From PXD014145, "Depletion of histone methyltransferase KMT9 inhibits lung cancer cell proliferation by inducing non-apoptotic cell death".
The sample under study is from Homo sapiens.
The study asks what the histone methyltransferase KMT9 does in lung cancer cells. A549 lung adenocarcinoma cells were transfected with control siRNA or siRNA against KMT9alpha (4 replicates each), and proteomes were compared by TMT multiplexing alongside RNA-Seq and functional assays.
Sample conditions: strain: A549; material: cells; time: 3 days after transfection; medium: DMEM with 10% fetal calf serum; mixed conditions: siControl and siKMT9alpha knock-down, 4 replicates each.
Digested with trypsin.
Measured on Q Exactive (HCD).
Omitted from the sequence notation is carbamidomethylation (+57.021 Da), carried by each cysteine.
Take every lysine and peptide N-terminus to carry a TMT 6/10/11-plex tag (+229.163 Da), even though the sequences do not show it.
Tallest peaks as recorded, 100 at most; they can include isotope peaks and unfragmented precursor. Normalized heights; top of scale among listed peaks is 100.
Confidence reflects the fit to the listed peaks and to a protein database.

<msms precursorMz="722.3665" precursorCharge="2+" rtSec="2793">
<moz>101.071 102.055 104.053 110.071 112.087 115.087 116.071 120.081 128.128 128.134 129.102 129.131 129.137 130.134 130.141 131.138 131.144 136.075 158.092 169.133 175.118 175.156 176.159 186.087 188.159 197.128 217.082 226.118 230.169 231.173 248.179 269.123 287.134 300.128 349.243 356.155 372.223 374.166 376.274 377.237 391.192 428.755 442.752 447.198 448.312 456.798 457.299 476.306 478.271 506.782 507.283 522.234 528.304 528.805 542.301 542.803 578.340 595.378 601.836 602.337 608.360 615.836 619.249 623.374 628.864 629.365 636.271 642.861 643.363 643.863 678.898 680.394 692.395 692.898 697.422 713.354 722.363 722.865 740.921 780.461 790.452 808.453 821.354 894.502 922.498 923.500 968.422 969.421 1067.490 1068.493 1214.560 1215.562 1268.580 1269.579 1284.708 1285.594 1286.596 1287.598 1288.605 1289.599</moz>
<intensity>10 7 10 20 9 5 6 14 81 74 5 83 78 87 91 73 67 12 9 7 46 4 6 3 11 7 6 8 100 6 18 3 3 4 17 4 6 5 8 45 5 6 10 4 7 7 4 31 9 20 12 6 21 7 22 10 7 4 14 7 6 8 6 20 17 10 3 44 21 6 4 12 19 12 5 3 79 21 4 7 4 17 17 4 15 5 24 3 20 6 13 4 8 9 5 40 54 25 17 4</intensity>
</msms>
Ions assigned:
175.118 → y1 +R
391.192 → y3 +SE
522.234 → y4 +M
636.271 → y5 +N
821.354 → y7 +GQ
968.422 → y8 +F
1067.490 → y9 +V
377.237 → b1 +F
476.306 → b2 +V
623.374 → b3 +F
680.394 → b4 +G
808.453 → b5 +Q
922.498 → b6 +N
158.092 → y1-NH3
287.134 → y2-NH3
374.166 → y3-NH3
619.249 → y5-NH3
349.243 → a1
448.312 → a2
595.378 → a3
780.461 → a5
894.502 → a6
713.354 → parent-H2O++
722.363 → parent++
300.128 → int GQN
447.198 → int FGQN
101.071 → Imm-Q
102.055 → Imm-E
104.053 → Imm-M
112.087 → Imm-R-NH3
120.081 → Imm-F
230.169 → whole tag
128.128 → reporter
128.134 → reporter
129.131 → reporter
129.137 → reporter
130.134 → reporter
130.141 → reporter
131.138 → reporter
131.144 → reporter
231.173 → whole tag 13C
722.865 → parent++ 13C
923.500 → b6 13C
969.421 → y8 13C
1068.493 → y9 13C
Putative peptide: FVFGQNMSER
Estimated confidence: confident
Competing matches: none
PTMs: only the fixed ones
Molecular formula: C61[13C]4H99N16[15N]O18S
Calculated mass: 1442.7179 Da
Precursor error: +0.4 ppm
Matched intensity: 66%
From protein: Ran-binding protein 3 (RANBP3, Q9H6Z4)
Species: Homo sapiens
Precursor neutral mass: 1442.718 Da